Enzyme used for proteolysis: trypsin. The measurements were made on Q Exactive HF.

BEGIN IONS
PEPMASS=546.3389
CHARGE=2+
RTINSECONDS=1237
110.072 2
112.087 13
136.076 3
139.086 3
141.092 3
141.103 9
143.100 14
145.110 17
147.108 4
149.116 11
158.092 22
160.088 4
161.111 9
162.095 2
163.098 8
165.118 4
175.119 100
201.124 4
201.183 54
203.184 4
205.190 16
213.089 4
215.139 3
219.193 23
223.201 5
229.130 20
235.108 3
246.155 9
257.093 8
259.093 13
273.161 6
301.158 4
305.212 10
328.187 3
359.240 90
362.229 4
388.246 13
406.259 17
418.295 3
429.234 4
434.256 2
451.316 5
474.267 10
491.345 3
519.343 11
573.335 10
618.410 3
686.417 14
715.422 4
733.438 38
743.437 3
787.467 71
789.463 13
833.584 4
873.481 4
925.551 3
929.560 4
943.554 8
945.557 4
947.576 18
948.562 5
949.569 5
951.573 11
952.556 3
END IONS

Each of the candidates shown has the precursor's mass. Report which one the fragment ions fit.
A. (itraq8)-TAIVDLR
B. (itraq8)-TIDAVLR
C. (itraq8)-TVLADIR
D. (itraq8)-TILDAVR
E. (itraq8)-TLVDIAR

Answer: E

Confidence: secure
Peak annotations:
y1: 175.119
y3: 359.240
b4: 733.438
y1-NH3: 158.092
y2-NH3: 229.130
b1: 406.259
y6: 686.417
immonium R-NH3: 112.087
b2: 519.343
y4: 474.267
y5: 573.335
intact tag: 305.212
y2: 246.155
b4-H2O: 715.422
b3: 618.410
a2: 491.345
int. LVD: 328.187